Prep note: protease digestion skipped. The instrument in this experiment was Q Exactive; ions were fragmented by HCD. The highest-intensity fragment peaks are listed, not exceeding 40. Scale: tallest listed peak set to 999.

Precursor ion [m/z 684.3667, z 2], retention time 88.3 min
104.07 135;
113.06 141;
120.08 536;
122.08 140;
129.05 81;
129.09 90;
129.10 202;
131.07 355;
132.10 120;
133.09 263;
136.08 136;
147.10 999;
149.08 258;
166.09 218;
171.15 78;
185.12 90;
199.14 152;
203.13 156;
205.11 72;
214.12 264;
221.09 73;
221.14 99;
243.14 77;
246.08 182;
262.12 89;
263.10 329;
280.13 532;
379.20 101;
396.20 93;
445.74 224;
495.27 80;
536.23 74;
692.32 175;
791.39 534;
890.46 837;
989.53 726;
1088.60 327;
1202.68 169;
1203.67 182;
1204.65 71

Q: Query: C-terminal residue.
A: F, that is, phenylalanine.

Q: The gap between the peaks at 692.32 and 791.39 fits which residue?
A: The distance between the peaks is 99.07, which fits the residue mass of valine (V), 99.07.

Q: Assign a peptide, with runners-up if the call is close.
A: KEYDGVVVVVNF (99%)

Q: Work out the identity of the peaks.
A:
120.08 → F immonium
136.08 → Y immonium
166.09 → y1
171.15 → VV-CO internal
199.14 → VV internal
214.12 → VN internal
262.12 → y2-H2O
263.10 → y2-NH3
280.13 → y2
379.20 → y3
396.20 → b7++
445.74 → b8++
495.27 → b9++
536.23 → b4
692.32 → b6
791.39 → b7
890.46 → b8
989.53 → b9
1088.60 → b10